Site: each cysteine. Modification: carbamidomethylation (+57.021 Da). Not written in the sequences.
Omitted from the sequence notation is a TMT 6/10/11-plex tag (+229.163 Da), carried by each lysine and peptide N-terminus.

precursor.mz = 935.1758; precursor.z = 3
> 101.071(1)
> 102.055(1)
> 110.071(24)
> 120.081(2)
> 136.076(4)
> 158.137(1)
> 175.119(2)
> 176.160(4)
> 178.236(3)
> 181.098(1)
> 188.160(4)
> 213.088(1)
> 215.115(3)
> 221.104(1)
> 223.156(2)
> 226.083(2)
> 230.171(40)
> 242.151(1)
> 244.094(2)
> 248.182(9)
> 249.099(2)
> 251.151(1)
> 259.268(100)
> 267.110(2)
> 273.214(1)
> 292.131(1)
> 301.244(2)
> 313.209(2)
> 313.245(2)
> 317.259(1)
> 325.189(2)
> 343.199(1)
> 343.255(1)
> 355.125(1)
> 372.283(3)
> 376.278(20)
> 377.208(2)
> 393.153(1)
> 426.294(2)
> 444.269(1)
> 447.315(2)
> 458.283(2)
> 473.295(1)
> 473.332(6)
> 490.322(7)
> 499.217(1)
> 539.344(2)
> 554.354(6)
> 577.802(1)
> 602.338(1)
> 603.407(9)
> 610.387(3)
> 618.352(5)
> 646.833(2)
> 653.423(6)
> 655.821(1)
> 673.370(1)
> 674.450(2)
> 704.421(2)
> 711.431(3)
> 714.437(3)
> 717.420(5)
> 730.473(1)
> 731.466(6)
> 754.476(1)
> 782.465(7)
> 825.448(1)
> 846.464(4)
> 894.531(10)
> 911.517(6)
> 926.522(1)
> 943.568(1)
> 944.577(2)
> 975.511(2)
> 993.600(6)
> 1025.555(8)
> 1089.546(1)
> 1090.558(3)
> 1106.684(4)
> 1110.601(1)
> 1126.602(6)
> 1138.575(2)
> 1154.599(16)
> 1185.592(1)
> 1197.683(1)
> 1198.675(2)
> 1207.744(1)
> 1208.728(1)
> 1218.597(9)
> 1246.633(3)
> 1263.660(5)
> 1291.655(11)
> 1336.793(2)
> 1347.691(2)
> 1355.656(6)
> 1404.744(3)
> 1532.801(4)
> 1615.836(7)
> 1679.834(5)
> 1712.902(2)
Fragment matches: whole tag (230.171); imm. H (110.071); y1 (376.278); b8-CH4SO (1154.599); b9-CH4SO (1291.655); y5 (894.531); b8 (1218.597); y3 (603.407); b7-CH4SO (1025.555); y2 (490.322); b5-CH4SO (782.465); b3-CH4SO (554.354); b9 (1355.656); y6 (993.600); y4 (731.466); b4-CH4SO (653.423); b12-H2O (1679.834); b3 (618.352); b4 (717.420); b5 (846.464); b11-CH4SO (1532.801); imm. Y (136.076); y7 (1106.684); b10-CH4SO (1404.744); y4-NH3 (714.437); b1 (377.208); b6 (975.511); b2-CH4SO (426.294); int(IQT-H2O) (325.189); b7 (1089.546); int(IQT) (343.199); y2-NH3 (473.295); y8 (1207.744); imm. E (102.055); imm. Q (101.071)
Possible sequences:
- M(ox)IQVEENEHIQTLVYQLNK: 99%
PTMs: oxidation on M1
Calculated monoisotopic mass: 2802.4992 Da
Matched intensity: 50%
From protein: Phosphoserine phosphatase RsbX (rsbX, P17906)
Location: 1-19
Precursor neutral mass: 2802.506 Da
Residues the ladder does not order: I2-Q3, I10-Q11

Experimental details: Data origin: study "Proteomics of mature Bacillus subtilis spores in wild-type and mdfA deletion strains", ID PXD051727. Origin (species): Bacillus subtilis PY79. Recorded for this sample: strain: PY79; material: mature spores; extract: high pH reversed-phase peptide fraction; fraction: 4. Peptides were generated by digestion with trypsin. Acquired on Orbitrap Fusion.